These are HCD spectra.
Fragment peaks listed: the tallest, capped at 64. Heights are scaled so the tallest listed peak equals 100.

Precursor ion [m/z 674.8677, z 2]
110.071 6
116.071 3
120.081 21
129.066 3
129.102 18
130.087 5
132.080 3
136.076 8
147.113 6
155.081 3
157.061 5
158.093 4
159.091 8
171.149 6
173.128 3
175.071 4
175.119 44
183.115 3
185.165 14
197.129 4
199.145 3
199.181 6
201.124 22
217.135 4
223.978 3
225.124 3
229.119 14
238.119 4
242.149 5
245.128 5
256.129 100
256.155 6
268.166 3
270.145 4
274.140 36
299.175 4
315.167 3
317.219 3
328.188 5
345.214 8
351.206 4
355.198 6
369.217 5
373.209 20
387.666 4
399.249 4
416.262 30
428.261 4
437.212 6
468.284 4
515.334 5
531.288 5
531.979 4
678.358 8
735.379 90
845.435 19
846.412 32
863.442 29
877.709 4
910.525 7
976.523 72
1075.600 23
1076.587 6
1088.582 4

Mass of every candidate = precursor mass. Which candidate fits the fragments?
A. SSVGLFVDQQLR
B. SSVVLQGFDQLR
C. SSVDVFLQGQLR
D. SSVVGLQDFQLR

SSVVLQGFDQLR, option B.

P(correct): 0.99
Peaks accounted for: 120.081 -> immonium F, 157.061 -> b2-H2O, 158.093 -> y1-NH3, 171.149 -> int(VV-CO), 175.071 -> b2, 175.119 -> y1, 199.145 -> int(VV), 242.149 -> int(LQ), 256.129 -> b3-H2O, 274.140 -> b3, 299.175 -> int(LQG), 345.214 -> a4, 355.198 -> b4-H2O, 373.209 -> b4, 416.262 -> y3, 468.284 -> b5-H2O, 531.288 -> y4, 678.358 -> y5, 735.379 -> y6, 845.435 -> y7-H2O, 846.412 -> y7-NH3, 863.442 -> y7, 976.523 -> y8, 1075.600 -> y9